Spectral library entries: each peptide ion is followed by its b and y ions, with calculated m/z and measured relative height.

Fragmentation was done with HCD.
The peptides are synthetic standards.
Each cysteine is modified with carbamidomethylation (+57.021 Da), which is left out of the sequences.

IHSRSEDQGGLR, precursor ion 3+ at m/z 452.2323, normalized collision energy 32
175.119=8 <y1>
251.150=14 <b2>
345.224=2 <y3>
402.246=14 <y4>
413.196=3 <b7++>
477.225=1 <b8++>
509.257=3 <y9++>
530.305=16 <y5>
552.773=100 <y10++>
621.303=44 <y11++>
645.331=4 <y6>
825.385=2 <b7>
861.406=4 <y8>

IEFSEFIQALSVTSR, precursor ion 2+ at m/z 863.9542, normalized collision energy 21
175.119=5 <y1>
243.134=32 <b2>
262.151=12 <y2>
363.199=57 <y3>
390.202=19 <b3>
462.267=25 <y4>
477.234=10 <b4>
549.299=91 <y5>
606.277=22 <b5>
662.383=44 <y6>
733.420=63 <y7>
742.891=45 <y13++>
753.345=33 <b6>
807.412=5 <y14++>
861.479=100 <y8>
866.429=38 <b7>
974.563=54 <y9>
994.488=20 <b8>
1065.525=28 <b9>
1121.631=57 <y10>
1178.609=35 <b10>
1250.674=17 <y11>
1265.641=9 <b11>
1337.706=29 <y12>
1364.710=5 <b12>
1465.757=4 <b13>
1484.774=21 <y13>

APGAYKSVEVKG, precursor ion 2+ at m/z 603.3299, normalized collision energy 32
169.097=15 <b2>
204.134=65 <y2>
226.119=26 <b3>
297.156=18 <b4>
303.203=28 <y3>
373.724=1 <y7++>
455.256=1 <y8++>
460.219=13 <b5>
490.774=4 <y9++>
501.766=3 <b10++>
519.285=12 <y10++>
531.314=4 <y5>
565.814=9 <b11++>
567.811=100 <y11++>
588.314=12 <b6>
618.346=15 <y6>
675.346=5 <b7>
746.441=18 <y7>
774.414=9 <b8>
903.457=48 <b9>
909.504=20 <y8>
980.541=7 <y9>
1002.525=49 <b10>
1037.563=33 <y10>
1134.615=4 <y11>

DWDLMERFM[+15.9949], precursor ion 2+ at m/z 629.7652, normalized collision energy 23
166.053=14 <y1>
302.114=58 <b2>
313.122=18 <y2>
417.140=90 <b3>
469.223=24 <y3>
479.212=2 <y7++>
530.225=37 <b4>
572.252=4 <y8++>
598.265=69 <y4>
661.265=14 <b5>
729.306=97 <y5>
790.308=7 <b6>
842.390=46 <y6>
946.409=19 <b7>
957.417=100 <y7>
1093.477=13 <b8>

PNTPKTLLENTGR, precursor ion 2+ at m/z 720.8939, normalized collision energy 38
175.119=29 <y1>
212.103=95 <b2>
313.151=37 <b3>
333.188=3 <y3>
447.231=22 <y4>
516.296=10 <y9++>
564.822=14 <y10++>
576.274=19 <y5>
689.358=36 <y6>
802.442=36 <y7>
903.489=77 <y8>
1031.584=23 <y9>
1128.637=100 <y10>
1229.685=5 <y11>

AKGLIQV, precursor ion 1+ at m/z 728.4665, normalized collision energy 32
200.139=23 <b2>
246.145=36 <y2>
257.161=13 <b3>
359.229=24 <y3>
370.245=73 <b4>
483.329=100 <b5>
529.334=8 <y5>
611.388=32 <b6>
657.429=11 <y6>

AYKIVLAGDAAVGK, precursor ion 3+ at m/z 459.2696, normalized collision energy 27
147.113=4 <y1>
204.134=26 <y2>
235.108=4 <b2>
280.656=2 <y6++>
303.203=24 <y3>
309.166=1 <y7++>
344.685=6 <y8++>
344.723=3 <b6++>
363.203=6 <b3>
374.240=24 <y4>
380.242=1 <b7++>
401.227=1 <y9++>
445.277=30 <y5>
466.266=2 <b9++>
476.287=20 <b4>
560.304=26 <y6>
571.351=10 <y12++>
575.355=61 <b5>
617.325=100 <y7>
652.882=3 <y13++>
759.476=5 <b7>
801.446=10 <y9>
900.515=3 <y10>
931.525=5 <b9>
1013.599=3 <y11>

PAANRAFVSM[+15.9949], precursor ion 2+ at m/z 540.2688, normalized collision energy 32
166.053=78 <y1>
169.097=37 <b2>
240.134=7 <b3>
253.085=100 <y2>
291.161=6 <b6++>
352.154=8 <y3>
354.177=3 <b4>
364.696=29 <b7++>
414.230=16 <b8++>
457.746=11 <b9++>
510.278=12 <b5>
581.315=10 <b6>
728.384=63 <b7>
827.452=83 <b8>
840.403=12 <y7>
911.440=47 <y8>
914.484=25 <b9>
982.477=51 <y9>

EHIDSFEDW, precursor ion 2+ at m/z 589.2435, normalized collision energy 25
205.097=78 <y1>
267.109=12 <b2>
320.124=80 <y2>
380.193=16 <b3>
429.685=3 <b7++>
449.167=2 <y3>
487.199=1 <b8++>
495.220=9 <b4>
582.252=12 <b5>
596.235=1 <y4>
729.320=24 <b6>
858.363=60 <b7>
973.390=100 <b8>

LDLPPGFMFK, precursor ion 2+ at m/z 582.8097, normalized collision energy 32
147.113=4 <y1>
229.118=38 <b2>
294.181=4 <y2>
342.202=5 <b3>
363.686=7 <y6++>
412.212=54 <y7++>
425.222=3 <y3>
572.290=2 <y4>
629.312=6 <y5>
726.364=56 <y6>
823.417=100 <y7>
936.501=8 <y8>
1051.528=5 <y9>